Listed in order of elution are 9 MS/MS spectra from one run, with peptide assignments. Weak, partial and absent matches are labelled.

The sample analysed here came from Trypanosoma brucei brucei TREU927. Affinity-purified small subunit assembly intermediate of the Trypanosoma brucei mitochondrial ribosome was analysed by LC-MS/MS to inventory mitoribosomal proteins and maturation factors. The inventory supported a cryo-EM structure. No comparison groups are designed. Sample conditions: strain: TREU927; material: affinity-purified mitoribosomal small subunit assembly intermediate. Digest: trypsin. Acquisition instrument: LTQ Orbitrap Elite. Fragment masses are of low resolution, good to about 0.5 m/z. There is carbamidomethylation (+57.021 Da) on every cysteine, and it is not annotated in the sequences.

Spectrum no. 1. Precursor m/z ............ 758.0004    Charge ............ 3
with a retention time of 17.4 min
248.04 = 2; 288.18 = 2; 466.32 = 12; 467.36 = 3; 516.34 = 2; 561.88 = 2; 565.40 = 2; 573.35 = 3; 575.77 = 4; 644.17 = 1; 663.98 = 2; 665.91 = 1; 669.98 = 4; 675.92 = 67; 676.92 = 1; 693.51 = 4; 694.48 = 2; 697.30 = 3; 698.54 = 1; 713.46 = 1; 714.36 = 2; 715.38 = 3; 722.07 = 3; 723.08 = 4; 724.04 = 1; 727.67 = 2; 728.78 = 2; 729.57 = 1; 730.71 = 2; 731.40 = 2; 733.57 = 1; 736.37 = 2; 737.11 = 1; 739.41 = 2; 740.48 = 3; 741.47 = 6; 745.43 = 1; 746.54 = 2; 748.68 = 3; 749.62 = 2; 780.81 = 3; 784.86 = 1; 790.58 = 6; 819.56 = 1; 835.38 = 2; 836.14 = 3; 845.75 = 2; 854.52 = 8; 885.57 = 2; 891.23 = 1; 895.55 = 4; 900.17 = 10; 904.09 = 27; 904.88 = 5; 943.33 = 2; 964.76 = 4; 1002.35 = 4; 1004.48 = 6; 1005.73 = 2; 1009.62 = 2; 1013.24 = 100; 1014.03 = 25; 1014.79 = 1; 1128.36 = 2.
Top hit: SCPEETSEHAISNDGAVPPPR + a sodium ion in place of a proton (+21.982 Da) (site open)
Certainty: fairly high, 90%
Fragment matches: 466.32 y4, 693.51 y7, 1009.62 y10, 741.47 y14++, 835.38 y16++, 900.17 y17++, 964.76 y18++, 1013.24 y19++, 248.04 b2, 575.77 b10++, 854.52 b16++, 904.09 b17++, 675.92 b12++ or y19+++, 467.36 y4 M+1, 694.48 y7 M+1

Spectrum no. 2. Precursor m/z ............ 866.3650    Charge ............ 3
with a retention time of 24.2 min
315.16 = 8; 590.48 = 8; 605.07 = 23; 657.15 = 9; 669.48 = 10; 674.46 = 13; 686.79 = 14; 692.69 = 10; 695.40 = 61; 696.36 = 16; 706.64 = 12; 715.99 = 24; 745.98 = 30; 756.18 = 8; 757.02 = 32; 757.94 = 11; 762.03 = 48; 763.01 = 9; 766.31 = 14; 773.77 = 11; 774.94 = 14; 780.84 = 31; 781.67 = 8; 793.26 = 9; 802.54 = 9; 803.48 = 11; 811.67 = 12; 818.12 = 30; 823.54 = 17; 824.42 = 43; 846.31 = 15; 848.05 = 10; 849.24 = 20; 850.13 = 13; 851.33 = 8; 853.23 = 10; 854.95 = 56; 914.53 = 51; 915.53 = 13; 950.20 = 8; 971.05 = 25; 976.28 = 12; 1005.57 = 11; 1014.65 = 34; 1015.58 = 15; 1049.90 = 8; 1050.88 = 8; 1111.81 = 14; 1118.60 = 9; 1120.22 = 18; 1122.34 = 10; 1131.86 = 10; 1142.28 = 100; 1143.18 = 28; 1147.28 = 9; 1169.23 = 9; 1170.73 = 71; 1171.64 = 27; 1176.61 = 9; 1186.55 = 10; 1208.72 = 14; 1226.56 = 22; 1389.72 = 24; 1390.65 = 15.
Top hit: GAEGPSASLSEVTPSNDSSSAGEHGTQ with a potassium ion in place of a proton (+37.956 Da); the site is not settled
Certainty: low, 40%
Fragment matches: 706.64 y14++, 757.02 y15++, 914.53 y18++, 971.05 y19++, 1014.65 y20++, 1049.90 y21++, 1142.28 y23++, 1170.73 y24++, 315.16 b4, 657.15 b8, 1186.55 b13, 950.20 b20++, 1147.28 b24++

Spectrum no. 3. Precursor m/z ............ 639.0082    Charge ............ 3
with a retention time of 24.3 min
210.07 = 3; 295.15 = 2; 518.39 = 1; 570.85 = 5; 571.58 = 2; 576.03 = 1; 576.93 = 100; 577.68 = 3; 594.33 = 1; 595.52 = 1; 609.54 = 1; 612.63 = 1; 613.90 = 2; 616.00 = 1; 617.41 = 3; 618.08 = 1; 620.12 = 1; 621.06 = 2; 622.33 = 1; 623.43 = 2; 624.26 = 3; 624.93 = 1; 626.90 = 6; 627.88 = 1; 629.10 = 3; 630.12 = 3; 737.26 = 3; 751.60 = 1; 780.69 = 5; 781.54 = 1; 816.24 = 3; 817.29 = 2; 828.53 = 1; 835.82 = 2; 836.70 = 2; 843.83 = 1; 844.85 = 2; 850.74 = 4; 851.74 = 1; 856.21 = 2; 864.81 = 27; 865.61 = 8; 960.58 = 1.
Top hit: GEPASHLVYTEIVTNKR as its M+1 isotope
Certainty: fairly high, 90%
Share of listed intensity explained: 65%
Cleavages seen: 5 of 16
Fragment matches: 617.41 y5, 737.26 y12++, 780.69 y13++, 816.24 y14++, 864.81 y15++, 576.93 y15+++

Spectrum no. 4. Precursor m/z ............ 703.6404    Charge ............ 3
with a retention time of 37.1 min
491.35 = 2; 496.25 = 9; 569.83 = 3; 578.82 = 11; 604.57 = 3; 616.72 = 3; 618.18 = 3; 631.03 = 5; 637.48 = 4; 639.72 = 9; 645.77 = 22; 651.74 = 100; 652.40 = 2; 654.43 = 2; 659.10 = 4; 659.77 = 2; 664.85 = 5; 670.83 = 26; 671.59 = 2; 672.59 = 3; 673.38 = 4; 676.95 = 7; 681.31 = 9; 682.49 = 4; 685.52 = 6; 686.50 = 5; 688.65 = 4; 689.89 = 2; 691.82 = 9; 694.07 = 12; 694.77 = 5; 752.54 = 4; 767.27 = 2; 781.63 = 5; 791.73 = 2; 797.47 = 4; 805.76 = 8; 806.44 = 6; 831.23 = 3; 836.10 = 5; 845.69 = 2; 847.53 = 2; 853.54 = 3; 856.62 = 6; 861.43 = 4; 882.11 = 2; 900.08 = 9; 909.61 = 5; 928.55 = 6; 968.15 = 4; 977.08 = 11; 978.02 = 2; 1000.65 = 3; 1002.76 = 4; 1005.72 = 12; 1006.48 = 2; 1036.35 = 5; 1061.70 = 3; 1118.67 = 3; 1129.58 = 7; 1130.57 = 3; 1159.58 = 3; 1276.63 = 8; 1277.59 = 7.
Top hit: VGPGSTPLEDPAADQKSEWS with a calcium ion in place of two protons (+37.947 Da) (unlocalised)
Certainty: fairly high, 90%
Fragment matches: 900.08 y16++, 928.55 y17++, 977.08 y18++, 1005.72 y19++, 496.25 b10++, 1159.58 b12, 691.82 y12-H2O++, 681.31 a8

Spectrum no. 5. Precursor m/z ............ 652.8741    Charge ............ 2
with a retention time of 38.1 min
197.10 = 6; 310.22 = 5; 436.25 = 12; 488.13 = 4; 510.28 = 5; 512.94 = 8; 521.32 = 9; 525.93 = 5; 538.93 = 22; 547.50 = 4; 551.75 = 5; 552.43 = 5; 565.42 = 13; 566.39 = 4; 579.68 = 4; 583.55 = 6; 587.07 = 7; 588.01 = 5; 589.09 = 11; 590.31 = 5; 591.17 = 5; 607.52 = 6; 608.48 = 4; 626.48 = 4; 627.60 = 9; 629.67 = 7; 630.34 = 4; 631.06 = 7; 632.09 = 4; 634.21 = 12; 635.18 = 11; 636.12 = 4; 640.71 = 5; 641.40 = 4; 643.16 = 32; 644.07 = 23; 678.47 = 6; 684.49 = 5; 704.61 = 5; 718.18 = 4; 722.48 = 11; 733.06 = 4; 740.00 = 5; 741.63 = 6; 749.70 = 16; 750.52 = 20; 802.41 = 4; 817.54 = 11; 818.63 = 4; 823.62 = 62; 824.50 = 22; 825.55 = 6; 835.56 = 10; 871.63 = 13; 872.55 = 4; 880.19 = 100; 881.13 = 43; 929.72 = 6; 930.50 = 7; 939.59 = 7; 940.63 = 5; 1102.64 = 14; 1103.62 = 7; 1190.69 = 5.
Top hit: VELKLPDEVLK + a sodium ion in place of a proton (+21.982 Da) (site open)
Certainty: low, 40%
Fragment matches: 722.48 y6, 835.56 y7, 538.93 y9++, 583.55 b5, 817.54 b7, 607.52 y5-H2O, 565.42 b5-H2O

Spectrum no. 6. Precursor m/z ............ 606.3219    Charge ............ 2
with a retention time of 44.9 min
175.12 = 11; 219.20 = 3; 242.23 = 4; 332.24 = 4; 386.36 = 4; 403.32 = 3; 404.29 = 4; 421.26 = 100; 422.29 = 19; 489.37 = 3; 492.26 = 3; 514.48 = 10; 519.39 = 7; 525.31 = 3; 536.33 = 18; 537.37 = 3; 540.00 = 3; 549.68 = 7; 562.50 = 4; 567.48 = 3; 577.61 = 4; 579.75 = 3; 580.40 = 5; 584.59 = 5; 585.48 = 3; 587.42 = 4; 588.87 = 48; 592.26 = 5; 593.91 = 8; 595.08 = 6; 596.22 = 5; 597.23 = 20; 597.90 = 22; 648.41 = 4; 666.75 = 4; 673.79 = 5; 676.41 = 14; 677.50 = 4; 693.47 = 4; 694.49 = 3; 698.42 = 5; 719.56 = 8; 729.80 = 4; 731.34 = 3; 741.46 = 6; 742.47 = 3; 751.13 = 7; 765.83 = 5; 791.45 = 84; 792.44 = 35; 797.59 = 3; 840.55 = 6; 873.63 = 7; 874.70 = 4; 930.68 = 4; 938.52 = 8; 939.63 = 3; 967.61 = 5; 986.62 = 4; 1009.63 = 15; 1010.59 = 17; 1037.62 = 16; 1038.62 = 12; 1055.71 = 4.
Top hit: LAGLVAEDFVR with a sodium ion in place of a proton (+21.982 Da) (unlocalised)
Certainty: fairly high, 90%
Fragment matches: 175.12 y1, 421.26 y3, 536.33 y4, 514.48 y9++, 242.23 b3, 525.31 b6, 676.41 b7, 791.45 b8, 938.52 b9, 1037.62 b10, 403.32 y3-H2O, 404.29 y3-NH3, 741.46 y6-NH3, 1010.59 y9-NH3, 648.41 a7, 1009.63 y9-H2O or a10, 597.23 precursor-H2O++, 422.29 y3 M+1, 537.37 y4 M+1, 677.50 b7 M+1, 742.47 y6-NH3 M+1, 792.44 b8 M+1, 939.63 b9 M+1, 1038.62 b10 M+1

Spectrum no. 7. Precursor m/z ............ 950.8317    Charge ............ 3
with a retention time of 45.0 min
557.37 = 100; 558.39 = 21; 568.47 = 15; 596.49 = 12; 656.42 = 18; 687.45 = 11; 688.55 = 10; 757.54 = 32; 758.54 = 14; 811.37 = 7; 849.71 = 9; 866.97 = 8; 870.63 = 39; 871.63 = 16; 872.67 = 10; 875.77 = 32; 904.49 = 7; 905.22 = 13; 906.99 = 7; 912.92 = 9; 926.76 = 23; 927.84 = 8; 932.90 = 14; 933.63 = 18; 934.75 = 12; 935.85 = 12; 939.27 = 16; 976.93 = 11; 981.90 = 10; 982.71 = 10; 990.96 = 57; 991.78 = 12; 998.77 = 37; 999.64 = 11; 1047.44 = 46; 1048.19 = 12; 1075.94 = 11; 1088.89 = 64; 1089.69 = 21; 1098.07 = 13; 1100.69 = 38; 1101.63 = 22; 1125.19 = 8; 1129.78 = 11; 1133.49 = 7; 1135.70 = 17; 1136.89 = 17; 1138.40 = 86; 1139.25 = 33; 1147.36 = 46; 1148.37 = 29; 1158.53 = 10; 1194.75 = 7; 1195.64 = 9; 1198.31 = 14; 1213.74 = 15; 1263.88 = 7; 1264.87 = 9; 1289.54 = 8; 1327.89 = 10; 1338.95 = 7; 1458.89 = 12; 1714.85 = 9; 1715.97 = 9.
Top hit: RLVAGVGGTSSDINMQQ[Deamidated]HQLTVPWVR
Certainty: low, 40%
Other candidates: RLVAGVGGTSSDINMQ[Deamidated]QHQLTVPWVR, very low, 35%; RLVAGVGGTSSDIN[Deamidated]MQQHQLTVPWVR, very low, 10%; RLVAGVGGTSSDINMQQHQ[Deamidated]LTVPWVR, very low, 5%
These differ only in where the modification sits.
Fragment matches, assuming the first: 557.37 y4, 656.42 y5, 757.54 y6, 870.63 y7, 998.77 y8, 1135.70 y9, 1264.87 y10, 875.77 y14++, 933.63 y15++, 976.93 y16++, 596.49 b6, 1100.69 b12, 1213.74 b13, 1327.89 b14, 1458.89 b15, 990.96 b19++, 1047.44 b20++, 1098.07 b21++, 1289.54 b24++, 866.97 y14-H2O++, 849.71 b17-H2O++, 568.47 a6 or y9++, 558.39 y4 M+1, 758.54 y6 M+1, 871.63 y7 M+1, 999.64 y8 M+1, 1101.63 b12 M+1

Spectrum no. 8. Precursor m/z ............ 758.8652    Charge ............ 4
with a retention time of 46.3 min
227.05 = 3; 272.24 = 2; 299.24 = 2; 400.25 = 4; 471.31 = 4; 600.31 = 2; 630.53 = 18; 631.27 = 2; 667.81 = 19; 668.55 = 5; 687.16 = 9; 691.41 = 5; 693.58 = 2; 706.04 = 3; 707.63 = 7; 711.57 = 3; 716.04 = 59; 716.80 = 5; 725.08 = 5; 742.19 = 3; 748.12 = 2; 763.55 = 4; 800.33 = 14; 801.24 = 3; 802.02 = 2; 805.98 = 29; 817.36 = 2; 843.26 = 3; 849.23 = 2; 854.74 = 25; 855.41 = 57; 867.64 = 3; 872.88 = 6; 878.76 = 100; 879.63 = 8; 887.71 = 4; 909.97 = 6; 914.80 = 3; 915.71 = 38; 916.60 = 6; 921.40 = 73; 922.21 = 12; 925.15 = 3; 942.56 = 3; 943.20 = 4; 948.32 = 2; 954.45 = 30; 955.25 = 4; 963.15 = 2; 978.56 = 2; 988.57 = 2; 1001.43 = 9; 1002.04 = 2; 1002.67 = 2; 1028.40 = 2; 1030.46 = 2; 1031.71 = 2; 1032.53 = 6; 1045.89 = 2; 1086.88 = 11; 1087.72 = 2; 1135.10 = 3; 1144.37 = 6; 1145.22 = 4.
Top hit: TAVQAFQN[Deamidated]GNPPERFDTKEEWLYYK
Certainty: low, 55%
Other candidates: TAVQAFQNGN[Deamidated]PPERFDTKEEWLYYK, very low, 20%
These differ only in where the modification sits.
Fragment matches, assuming the first: 1030.46 y7, 630.53 y9++, 1001.43 y15++, 667.81 y15+++, 1086.88 y17++, 805.98 y19+++, 921.40 y22+++, 954.45 y23+++, 272.24 b3, 400.25 b4, 471.31 b5, 1032.53 b10, 887.71 b16++, 600.31 b6-H2O

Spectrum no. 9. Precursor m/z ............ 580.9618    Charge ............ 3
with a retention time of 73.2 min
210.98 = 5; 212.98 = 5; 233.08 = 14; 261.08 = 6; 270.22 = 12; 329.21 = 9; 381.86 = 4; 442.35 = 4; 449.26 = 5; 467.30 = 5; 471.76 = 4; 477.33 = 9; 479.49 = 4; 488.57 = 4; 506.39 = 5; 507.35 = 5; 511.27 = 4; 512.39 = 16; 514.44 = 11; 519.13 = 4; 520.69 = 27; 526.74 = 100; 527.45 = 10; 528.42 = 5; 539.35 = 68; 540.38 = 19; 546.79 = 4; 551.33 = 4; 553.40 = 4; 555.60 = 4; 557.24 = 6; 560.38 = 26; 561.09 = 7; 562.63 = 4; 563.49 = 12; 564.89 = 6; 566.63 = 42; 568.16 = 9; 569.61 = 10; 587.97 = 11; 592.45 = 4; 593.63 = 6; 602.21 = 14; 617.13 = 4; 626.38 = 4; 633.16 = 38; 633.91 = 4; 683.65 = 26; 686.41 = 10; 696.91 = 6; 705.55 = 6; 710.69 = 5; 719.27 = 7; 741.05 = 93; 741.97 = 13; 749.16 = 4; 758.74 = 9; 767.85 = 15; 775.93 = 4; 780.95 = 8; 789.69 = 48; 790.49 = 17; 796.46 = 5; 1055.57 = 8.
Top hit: no reliable match